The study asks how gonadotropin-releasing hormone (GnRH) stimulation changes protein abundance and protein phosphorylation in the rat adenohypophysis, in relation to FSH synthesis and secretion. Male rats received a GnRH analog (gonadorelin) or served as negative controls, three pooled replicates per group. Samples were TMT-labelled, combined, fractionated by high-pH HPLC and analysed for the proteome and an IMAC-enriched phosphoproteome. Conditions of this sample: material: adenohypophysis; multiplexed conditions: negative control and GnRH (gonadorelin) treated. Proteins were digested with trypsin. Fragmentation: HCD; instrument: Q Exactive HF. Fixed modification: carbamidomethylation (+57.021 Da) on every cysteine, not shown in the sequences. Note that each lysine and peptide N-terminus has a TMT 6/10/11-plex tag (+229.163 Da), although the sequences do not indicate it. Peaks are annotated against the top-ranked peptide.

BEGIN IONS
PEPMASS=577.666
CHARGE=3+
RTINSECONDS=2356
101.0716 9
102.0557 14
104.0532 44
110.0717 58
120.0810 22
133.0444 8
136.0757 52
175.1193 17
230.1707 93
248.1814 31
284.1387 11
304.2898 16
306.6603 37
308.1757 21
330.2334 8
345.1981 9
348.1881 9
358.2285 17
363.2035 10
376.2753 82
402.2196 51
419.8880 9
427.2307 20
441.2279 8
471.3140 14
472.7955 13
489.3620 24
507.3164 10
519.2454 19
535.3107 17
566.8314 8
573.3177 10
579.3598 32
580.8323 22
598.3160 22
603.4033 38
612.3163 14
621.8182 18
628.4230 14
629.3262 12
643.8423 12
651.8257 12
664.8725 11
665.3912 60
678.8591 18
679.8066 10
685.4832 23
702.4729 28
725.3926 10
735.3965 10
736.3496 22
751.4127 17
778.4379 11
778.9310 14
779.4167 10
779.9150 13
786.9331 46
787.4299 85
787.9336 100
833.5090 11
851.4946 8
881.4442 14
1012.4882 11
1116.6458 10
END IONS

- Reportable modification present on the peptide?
  No, nothing to report.

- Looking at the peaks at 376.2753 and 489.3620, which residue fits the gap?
  The interval measures 113.0867 and matches leucine or isoleucine (L/I), residue mass 113.0841.

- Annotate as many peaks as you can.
  M immonium 104.0532
whole tag 230.1707
b4++ 308.1757
b5-NH3++ 348.1881
y1 376.2753
b2 402.2196
b3-H2O 441.2279
y2 489.3620
b4-NH3 598.3160
y3 603.4033
b9++ 621.8182
y9++ 665.3912
y4 702.4729
y5 833.5090
b6-NH3 881.4442
b7-NH3 1012.4882
y7 1116.6458

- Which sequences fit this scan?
  #1 GDGRPWMVNIK: very high, 99%